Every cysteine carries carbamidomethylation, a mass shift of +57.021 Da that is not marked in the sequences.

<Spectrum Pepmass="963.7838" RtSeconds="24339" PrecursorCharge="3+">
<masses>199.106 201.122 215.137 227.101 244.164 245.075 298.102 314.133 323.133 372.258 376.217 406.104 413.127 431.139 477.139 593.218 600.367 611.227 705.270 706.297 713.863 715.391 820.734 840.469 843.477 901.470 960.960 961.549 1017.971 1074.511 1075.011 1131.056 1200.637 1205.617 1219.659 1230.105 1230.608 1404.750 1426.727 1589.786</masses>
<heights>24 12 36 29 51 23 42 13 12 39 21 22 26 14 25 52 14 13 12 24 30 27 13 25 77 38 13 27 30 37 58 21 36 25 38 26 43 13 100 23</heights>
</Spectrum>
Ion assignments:
244.164  y2
372.258  y3
600.367  y5
715.391  y6
901.470  y7
1200.637  y9
1426.727  y11
713.863  y11++
1589.786  y12
1017.971  y16++
1074.511  y17++
1131.056  y18++
1230.105  y20++
431.139  b4
298.102  b3-H2O
413.127  b4-H2O
611.227  b6-H2O
199.106  PT internal
215.137  TI internal
227.101  PE internal
245.075  ED internal
314.133  DPT internal
1075.011  y17++ iso1
1230.608  y20++ iso1
Putative peptide: EGEDPTILDDSQYPEWLWDLDKPK (0.99)
Mods: none; Theoretical neutral mass: 2888.3392 Da; Error: -3.3 ppm; Explained intensity: 66%; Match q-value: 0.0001; Protein: Large ribosomal subunit protein mL54 (TRIADDRAFT_60330, B3S7X5); Observed mass: 2888.330 Da; Order taken from the database: E1-D4, P5-T6, D9-Q12, P14-E15, W16-L17, L20-D21, P23-K24

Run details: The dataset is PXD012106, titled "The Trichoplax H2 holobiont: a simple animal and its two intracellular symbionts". Organism: Trichoplax sp. H2. The sample: material: whole animals. The sample was digested using trypsin. MS instrument: Q Exactive | fragmentation: HCD.